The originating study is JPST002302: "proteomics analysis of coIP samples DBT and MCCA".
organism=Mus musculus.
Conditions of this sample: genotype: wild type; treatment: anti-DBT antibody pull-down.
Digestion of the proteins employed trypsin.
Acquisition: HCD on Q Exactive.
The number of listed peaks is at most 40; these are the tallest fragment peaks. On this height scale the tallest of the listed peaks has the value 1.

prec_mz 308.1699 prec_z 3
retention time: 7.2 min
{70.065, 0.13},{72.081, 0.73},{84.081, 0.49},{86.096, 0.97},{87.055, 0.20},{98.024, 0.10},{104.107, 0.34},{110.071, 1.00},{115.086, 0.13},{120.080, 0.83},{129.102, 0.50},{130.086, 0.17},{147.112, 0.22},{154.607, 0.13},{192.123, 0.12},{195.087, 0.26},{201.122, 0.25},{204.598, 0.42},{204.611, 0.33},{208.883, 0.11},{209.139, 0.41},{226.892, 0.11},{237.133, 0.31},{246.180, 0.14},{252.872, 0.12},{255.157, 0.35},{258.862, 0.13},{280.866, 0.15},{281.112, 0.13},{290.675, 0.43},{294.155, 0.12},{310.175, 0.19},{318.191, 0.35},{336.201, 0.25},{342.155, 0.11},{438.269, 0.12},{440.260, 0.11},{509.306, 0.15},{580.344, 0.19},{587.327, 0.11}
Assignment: NDIAAKYK [confident]
Monoisotopic mass: 921.4920 Da | Matched intensity: 35% | Bonds covered: 5 of 7 | Order not fixed by the main ion series: N1-I3
Fragment ions:
{70.065, 0.13} unassigned,{72.081, 0.73} unassigned,{84.081, 0.49} K-NH3 immonium,{86.096, 0.97} L/I immonium,{87.055, 0.20} a1,{98.024, 0.10} unassigned,{104.107, 0.34} unassigned,{110.071, 1.00} unassigned,{115.086, 0.13} unassigned,{120.080, 0.83} unassigned,{129.102, 0.50} y1-H2O,{130.086, 0.17} y1-NH3,{147.112, 0.22} y1,{154.607, 0.13} unassigned,{192.123, 0.12} unassigned,{195.087, 0.26} unassigned,{201.122, 0.25} unassigned,{204.598, 0.42} unassigned,{204.611, 0.33} unassigned,{208.883, 0.11} unassigned,{209.139, 0.41} unassigned,{226.892, 0.11} unassigned,{237.133, 0.31} unassigned,{246.180, 0.14} unassigned,{252.872, 0.12} unassigned,{255.157, 0.35} y4²⁺,{258.862, 0.13} unassigned,{280.866, 0.15} unassigned,{281.112, 0.13} unassigned,{290.675, 0.43} y5²⁺,{294.155, 0.12} unassigned,{310.175, 0.19} y2,{318.191, 0.35} unassigned,{336.201, 0.25} unassigned,{342.155, 0.11} unassigned,{438.269, 0.12} y3,{440.260, 0.11} unassigned,{509.306, 0.15} y4,{580.344, 0.19} y5,{587.327, 0.11} unassigned